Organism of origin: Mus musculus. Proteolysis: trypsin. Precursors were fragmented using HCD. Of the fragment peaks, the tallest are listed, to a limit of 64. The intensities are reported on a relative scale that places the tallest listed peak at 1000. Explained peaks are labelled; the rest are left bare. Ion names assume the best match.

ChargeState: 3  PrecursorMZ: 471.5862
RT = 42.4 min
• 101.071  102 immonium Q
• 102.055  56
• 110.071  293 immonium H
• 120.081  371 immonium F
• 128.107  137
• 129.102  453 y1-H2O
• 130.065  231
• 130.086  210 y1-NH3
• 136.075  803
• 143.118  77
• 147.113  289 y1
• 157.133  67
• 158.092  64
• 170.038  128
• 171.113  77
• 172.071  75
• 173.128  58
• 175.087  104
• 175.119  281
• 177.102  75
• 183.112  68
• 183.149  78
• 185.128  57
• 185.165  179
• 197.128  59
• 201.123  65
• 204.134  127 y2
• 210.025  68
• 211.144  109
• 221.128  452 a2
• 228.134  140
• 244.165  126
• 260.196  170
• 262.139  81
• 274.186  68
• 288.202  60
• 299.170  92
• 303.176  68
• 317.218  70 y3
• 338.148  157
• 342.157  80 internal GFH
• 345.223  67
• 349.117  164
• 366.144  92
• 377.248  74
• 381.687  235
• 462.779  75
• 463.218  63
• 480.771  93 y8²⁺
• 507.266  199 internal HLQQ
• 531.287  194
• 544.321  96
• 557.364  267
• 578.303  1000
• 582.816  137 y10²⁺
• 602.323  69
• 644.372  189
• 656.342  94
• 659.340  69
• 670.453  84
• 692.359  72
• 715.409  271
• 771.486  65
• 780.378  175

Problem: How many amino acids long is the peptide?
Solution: A total of 12 residues.

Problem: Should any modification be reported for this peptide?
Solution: None.

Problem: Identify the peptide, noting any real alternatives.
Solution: TFGFHLQQHLGK, 0.99
Likely also present: GAVAIADAVR, 2+, precursor 471.77. Ions: y1 175.119, b3 228.134, y2 274.186, b4 299.170, y3 345.223, y5 531.287, y6 644.372, y7 715.409